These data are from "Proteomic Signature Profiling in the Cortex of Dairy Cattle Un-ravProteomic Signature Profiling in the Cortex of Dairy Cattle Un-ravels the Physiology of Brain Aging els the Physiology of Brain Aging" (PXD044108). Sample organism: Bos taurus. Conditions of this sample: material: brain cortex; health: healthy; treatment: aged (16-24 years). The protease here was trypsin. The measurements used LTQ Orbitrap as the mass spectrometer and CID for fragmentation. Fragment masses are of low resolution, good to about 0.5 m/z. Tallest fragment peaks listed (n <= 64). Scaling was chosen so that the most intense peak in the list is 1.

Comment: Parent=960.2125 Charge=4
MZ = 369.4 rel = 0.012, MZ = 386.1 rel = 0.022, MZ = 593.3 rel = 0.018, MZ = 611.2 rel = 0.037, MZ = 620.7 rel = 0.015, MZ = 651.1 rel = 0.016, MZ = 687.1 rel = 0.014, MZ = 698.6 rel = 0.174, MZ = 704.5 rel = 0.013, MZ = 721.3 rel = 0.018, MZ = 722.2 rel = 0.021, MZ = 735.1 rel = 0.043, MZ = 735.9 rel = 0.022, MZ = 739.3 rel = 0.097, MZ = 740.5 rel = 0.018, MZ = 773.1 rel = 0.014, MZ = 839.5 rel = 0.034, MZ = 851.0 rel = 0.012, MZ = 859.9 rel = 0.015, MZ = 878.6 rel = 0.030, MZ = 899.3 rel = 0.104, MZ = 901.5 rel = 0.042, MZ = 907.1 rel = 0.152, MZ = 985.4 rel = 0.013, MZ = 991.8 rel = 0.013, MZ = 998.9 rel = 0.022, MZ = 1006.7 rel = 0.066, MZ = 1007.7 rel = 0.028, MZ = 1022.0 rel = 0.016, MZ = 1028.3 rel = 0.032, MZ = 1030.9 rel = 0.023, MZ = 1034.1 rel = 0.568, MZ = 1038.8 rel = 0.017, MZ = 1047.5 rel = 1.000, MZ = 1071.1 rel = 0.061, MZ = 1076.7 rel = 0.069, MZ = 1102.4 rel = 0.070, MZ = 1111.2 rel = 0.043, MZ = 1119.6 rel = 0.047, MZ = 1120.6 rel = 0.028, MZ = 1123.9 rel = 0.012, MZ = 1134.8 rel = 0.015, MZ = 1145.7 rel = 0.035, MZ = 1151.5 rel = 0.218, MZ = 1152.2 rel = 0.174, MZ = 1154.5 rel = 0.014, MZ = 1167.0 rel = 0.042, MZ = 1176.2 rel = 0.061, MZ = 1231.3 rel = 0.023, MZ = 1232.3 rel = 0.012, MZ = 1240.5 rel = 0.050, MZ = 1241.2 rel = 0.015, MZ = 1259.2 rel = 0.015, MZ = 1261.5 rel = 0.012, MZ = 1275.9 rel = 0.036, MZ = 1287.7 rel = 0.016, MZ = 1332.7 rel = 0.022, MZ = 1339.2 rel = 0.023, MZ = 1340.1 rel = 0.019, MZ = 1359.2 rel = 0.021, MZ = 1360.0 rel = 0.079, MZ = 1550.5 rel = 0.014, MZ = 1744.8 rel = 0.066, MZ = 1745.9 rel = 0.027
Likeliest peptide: EGAQPGAQPGPEPAAEEQPQAPEQ[+0.9840]FEEAAAHSTPVRK, probability 0.45 or EGAQPGAQPGPEPAAEEQPQAPEQFEEAAAHSTPVR[+0.9840]K, probability 0.20
Positional isomers that this scan does not fully resolve.
Ion assignments (top candidate):
- 386.1: b4+
- 611.2: b7+
- 698.6: y19+++
- 739.3: b8+
- 740.5: b8+ isotope
- 878.6: y8-NH3+
- 899.3: y16++
- 907.1: y25+++
- 1034.1: y29+++
- 1047.5: y19++
- 1076.7: y30+++
- 1119.6: b12+
- 1120.6: b12+ isotope
- 1151.5: y33+++
- 1176.2: y21++
- 1240.5: y22++
- 1744.8: b18+
- 1745.9: b18+ isotope